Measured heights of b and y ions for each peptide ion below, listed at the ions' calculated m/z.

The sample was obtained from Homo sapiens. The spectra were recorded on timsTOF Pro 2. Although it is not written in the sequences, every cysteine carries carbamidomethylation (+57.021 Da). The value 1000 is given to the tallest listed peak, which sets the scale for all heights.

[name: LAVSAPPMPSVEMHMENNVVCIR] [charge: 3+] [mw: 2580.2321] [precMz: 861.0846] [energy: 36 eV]
284.20=165 (b3); 371.23=183 (b4); 442.27=272 (b5); 539.32=171 (b6); 547.30=213 (y4); 646.37=311 (y5); 767.41=270 (b8); 815.88=359 (y13^2); 907.92=371 (y15^2); 1017.98=291 (b19^2)
1021.97=249 (y17^2); 1070.49=1000 (y18^2); 1106.01=302 (y19^2); 1134.54=198 (y9); 1199.06=452 (y21^2); 1234.58=150 (y22^2); 1402.64=84 (y11); 1531.68=171 (y12)

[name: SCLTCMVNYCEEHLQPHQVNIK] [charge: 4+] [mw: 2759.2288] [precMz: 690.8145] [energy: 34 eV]
248.07=475 (b2); 361.15=354 (b3); 374.24=662 (y3); 462.20=559 (b4); 473.31=650 (y4); 601.37=190 (y5); 622.23=319 (b5); 736.39=468 (y12^2); 753.27=221 (b6); 816.40=544 (y13^2)
835.48=167 (y7); 897.93=285 (y14^2); 954.95=1000 (y15^2); 963.39=411 (b15^2); 963.54=221 (y8); 1004.49=350 (y16^2); 1070.01=304 (y17^2); 1076.62=125 (y9); 1150.02=399 (y18^2)

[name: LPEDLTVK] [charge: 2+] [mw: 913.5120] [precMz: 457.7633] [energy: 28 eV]
347.23=991 (y3); 455.21=957 (b4); 460.31=1000 (y4); 575.34=991 (y5); 704.38=966 (y6); 801.44=795 (y7)

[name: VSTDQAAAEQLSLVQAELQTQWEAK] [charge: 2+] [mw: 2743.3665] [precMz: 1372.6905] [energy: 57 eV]
347.19=449 (y3); 533.27=708 (y4); 602.28=496 (b6); 661.33=630 (y5); 673.32=638 (b7); 744.35=716 (b8); 762.38=449 (y6); 873.39=834 (b9); 890.44=1000 (y7); 1001.45=842 (b10)
1003.52=779 (y8); 1114.54=905 (b11); 1314.65=173 (b13); 1413.72=409 (b14); 1430.73=756 (y12)

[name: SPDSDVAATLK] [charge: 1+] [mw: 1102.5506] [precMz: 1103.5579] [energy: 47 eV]
502.18=525 (b5); 503.32=277 (y5); 601.25=861 (b6); 602.39=978 (y6); 717.41=555 (y7); 743.32=394 (b8); 844.37=1000 (b9); 957.45=277 (b10)

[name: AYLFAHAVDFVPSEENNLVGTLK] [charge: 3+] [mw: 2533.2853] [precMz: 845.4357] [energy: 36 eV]
361.24=231 (y3); 418.27=262 (y4); 494.75=123 (b9^2); 495.26=253 (b4); 517.33=271 (y5); 630.42=281 (y6); 650.84=1000 (y12^2); 744.46=176 (y7); 774.38=231 (b14^2); 774.39=417 (b7)
858.50=256 (y8); 873.46=281 (b8); 952.94=374 (b17^2); 987.55=151 (y9); 988.49=519 (b9); 1116.59=299 (y10); 1135.56=306 (b10); 1203.62=123 (y11); 1234.63=108 (b11); 1300.67=222 (y12)

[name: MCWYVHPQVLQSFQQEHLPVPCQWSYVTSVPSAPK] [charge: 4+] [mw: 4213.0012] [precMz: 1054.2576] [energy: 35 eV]
499.29=488 (y5); 524.79=415 (y10^2); 598.36=246 (y6); 661.34=522 (y12^2); 685.39=194 (y7); 721.84=353 (b11^2); 740.29=135 (b5); 786.44=1000 (y8); 853.91=529 (y15^2); 885.50=384 (y9)
1048.57=315 (y10); 1135.60=156 (y11); 1156.54=287 (b18^2); 1254.60=446 (b20^2); 1321.68=232 (y12)

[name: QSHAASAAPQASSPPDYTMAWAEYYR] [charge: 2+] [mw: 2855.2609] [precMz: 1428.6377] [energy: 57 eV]
353.16=300 (b3); 424.19=1000 (b4); 501.25=477 (y3); 582.26=746 (b6); 724.34=769 (b8); 958.44=261 (y7); 1020.49=685 (b11); 1194.55=539 (b13); 1353.59=69 (y10)

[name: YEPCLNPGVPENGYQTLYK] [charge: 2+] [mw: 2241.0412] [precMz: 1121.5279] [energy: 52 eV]
663.28=842 (b5); 777.32=940 (b6); 872.45=822 (y7); 874.38=1000 (b7); 931.40=416 (b8); 1030.47=426 (b9); 1212.59=436 (y10); 1465.73=188 (y13)

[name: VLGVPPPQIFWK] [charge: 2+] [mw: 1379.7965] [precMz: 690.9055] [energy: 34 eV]
213.16=303 (b2); 270.18=449 (b3); 333.19=215 (y2); 369.25=131 (b4); 480.26=730 (y3); 593.34=229 (y4); 818.46=270 (y6); 901.55=115 (b9); 915.51=262 (y7); 1012.56=1000 (y8)
1168.65=76 (y10)

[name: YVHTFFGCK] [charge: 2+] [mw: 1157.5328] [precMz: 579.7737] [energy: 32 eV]
364.16=396 (y3); 400.20=727 (b3); 511.23=1000 (y4); 648.31=669 (b5); 658.30=604 (y5); 759.35=935 (y6); 795.38=844 (b6); 852.40=442 (b7); 896.41=597 (y7); 995.48=435 (y8)

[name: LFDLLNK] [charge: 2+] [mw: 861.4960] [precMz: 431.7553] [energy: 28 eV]
261.16=547 (y2); 374.24=632 (y3); 376.19=607 (b3); 487.32=363 (y4); 602.35=911 (y5); 602.35=368 (b5); 749.42=1000 (y6)

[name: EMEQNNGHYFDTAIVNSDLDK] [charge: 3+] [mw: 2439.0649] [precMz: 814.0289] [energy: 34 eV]
375.22=465 (y3); 390.13=430 (b3); 452.24=622 (y8^2); 490.25=832 (y4); 577.28=279 (y5); 683.26=709 (b11^2); 691.33=1000 (y6); 769.30=762 (b13^2); 790.39=866 (y7); 825.85=488 (b14^2)
847.90=372 (y15^2); 903.48=355 (y8); 961.95=401 (y17^2); 974.52=616 (y9); 1075.56=564 (y10); 1090.50=518 (y19^2); 1190.59=198 (y11)

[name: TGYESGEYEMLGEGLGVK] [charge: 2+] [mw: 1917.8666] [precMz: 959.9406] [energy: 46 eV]
322.14=354 (b3); 416.29=363 (y4); 451.18=858 (b4); 473.31=416 (y5); 538.21=425 (b5); 595.24=615 (b6); 602.35=296 (y6); 659.37=1000 (y7); 724.28=482 (b7); 772.46=376 (y8)
887.34=190 (b8); 903.50=257 (y9); 1032.54=345 (y10); 1147.42=358 (b10); 1195.60=412 (y11); 1260.51=469 (b11); 1324.65=97 (y12); 1381.67=168 (y13); 1468.70=270 (y14)